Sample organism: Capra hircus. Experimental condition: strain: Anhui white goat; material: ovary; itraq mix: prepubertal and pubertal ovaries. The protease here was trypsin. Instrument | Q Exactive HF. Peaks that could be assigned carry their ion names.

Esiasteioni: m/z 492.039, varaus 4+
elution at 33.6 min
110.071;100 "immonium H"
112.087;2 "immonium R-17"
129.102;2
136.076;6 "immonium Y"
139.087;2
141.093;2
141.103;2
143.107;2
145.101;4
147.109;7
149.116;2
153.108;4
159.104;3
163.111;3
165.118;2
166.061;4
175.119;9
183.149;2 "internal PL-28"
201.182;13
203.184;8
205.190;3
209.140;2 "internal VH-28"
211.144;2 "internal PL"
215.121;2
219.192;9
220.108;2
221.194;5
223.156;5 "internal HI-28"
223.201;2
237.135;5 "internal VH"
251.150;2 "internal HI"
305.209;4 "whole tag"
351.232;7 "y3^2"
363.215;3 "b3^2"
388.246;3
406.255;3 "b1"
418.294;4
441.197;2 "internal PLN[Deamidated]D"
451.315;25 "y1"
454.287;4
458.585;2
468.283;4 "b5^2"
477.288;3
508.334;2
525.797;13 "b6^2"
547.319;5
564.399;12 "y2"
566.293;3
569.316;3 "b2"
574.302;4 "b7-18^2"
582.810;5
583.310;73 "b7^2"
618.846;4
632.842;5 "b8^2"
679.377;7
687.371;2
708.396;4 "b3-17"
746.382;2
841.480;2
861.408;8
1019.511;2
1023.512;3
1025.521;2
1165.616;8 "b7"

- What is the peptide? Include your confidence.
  {"[iTRAQ8plex]-TYRPLN[Deamidated]DVHIK[iTRAQ8plex]": "firm"}

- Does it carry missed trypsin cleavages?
  No.

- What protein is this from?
  Peptidyl-prolyl cis-trans isomerase (A0A8C2NH47), residues 217 to 227 (other genes whose proteins hold it: 2).

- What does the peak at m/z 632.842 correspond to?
  The peak at m/z 632.842 is the ion b8^2, which here means the first 8 residues (TYRPLNDV), charge 2+.